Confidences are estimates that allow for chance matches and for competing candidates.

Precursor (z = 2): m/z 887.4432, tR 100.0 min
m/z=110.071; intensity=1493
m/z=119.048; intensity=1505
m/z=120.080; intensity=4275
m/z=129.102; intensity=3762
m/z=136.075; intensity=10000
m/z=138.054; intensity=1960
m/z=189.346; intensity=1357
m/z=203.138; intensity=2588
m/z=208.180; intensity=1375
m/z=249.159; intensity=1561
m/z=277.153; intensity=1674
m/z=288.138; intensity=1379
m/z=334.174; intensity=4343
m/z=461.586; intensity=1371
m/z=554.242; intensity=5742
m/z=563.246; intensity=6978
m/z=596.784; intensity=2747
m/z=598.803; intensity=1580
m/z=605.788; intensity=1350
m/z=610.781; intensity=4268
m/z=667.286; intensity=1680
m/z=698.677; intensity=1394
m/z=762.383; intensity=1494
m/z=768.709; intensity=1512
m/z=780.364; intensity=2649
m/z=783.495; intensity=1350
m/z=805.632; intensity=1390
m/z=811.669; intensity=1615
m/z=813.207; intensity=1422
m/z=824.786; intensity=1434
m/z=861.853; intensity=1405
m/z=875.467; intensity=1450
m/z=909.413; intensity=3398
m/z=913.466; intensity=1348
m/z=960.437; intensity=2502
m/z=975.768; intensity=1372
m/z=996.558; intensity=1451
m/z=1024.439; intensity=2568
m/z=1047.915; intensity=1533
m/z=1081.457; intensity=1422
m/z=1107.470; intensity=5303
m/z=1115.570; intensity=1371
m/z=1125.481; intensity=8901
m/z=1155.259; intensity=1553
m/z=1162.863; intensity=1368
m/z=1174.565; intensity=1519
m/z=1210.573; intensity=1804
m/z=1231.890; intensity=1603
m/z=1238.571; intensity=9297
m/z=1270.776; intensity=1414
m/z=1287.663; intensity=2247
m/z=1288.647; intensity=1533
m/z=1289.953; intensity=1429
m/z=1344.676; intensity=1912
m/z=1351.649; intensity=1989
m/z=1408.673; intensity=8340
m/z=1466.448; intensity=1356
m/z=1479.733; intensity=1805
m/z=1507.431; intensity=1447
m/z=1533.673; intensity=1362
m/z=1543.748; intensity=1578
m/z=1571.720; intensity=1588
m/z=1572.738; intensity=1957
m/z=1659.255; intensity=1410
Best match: RDM(+15.99)FTLEDTLLGYLA
Match confidence: very strong, 99%
Formula: C79H124N18O26S
Calculated monoisotopic mass: 1772.8655 Da
Precursor mass error: +3.6 ppm
Matched intensity: 60%
Backbone bonds with an ion: 9 of 14
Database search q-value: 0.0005
Taxon: Homo sapiens
Matched peaks:
mz,ion
203.138,y2
667.286,b5
780.364,b6
909.413,b7
1024.439,b8
1125.481,b9
563.246,b9^2
1238.571,b10
1351.649,b11
1408.673,b12
1571.720,b13
960.437,b8-CH4SO
1107.470,b9-H2O
554.242,b9-H2O^2
1174.565,b10-CH4SO
610.781,b10-H2O^2
1344.676,b12-CH4SO
1210.573,a10
1543.748,a13
249.159,internal-YL-CO
277.153,internal-YL
334.174,internal-LGY
120.080,immonium F
136.075,immonium Y

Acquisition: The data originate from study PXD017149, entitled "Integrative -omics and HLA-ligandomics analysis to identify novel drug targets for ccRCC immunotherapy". The specimen is from Homo sapiens. HLA ligandomics of clear cell renal cell carcinoma tumors, paired non-tumor kidney tissue and benign tissues was used to find tumor-exclusive HLA-presented peptides. These were intersected with ccRCC-enriched pathway genes from transcriptomics to propose immunotherapy targets. HLA class I (W6/32) and class II (Tü39, L243) peptide complexes immunoaffinity purified from tissue; peptides analysed by reversed-phase nanoLC-MS/MS on LTQ Orbitrap, five technical replicates per sample; Proteome Discoverer search, unspecific cleavage, 5% FDR. Sample conditions: material: tumor tissue; clinical group: clear cell renal cell carcinoma; extract: HLA class II peptides (Tü39 and L243 immunoprecipitation). Note that the peptides were measured with no protease digestion. Data were collected with HCD fragmentation on LTQ Orbitrap.